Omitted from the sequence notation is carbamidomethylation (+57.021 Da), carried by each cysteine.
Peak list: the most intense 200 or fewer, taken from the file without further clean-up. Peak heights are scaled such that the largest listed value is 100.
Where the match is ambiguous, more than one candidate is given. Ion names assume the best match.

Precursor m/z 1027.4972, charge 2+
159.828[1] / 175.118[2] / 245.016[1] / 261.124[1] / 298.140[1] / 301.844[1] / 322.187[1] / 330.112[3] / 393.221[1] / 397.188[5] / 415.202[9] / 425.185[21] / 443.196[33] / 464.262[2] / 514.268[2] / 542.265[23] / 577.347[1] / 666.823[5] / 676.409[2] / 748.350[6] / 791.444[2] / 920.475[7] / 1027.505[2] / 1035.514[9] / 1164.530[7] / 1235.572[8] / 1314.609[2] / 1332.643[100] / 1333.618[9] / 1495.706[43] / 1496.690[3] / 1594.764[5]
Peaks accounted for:
m/z 175.118: y1 +R
m/z 322.187: y2 +F
m/z 393.221: y3 +A
m/z 464.262: y4 +A
m/z 577.347: y5 +I
m/z 676.409: y6 +V
m/z 791.444: y7 +D
m/z 920.475: y8 +E
m/z 1035.514: y9 +D
m/z 1164.530: y10 +E
m/z 1235.572: y11 +A
m/z 1332.643: y12 +P
m/z 666.823: y12(2+)
m/z 1495.706: y13 +Y
m/z 748.350: y13(2+)
m/z 1594.764: y14 +V
m/z 1314.609: y12-H2O
m/z 261.124: YP internal
m/z 298.140: PAE internal
Sequence: CVSLVYPAEDEDVIAAFR (firm, 99%)
PTMs: only the fixed ones
Formula: C91H140N22O30S
Bonds covered: 14 of 17
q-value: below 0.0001
Protein: Aminotransferase class V domain-containing protein (SMACR_07302, A0A8S8ZNT8)
Location: 155-172
Species: Sordaria macrospora
Residues whose order the peaks leave open: C1-L4

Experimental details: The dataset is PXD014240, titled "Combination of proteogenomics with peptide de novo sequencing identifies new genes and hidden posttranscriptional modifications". Taxon: Sordaria macrospora. Sample conditions: strain: R19027 (wild type); genotype: wild type; genome: PRJNA391581; material: mycelium; time: 7 days; medium: BMM liquid medium; method: trypsin digestion, pH 8. Proteins were proteolysed with trypsin.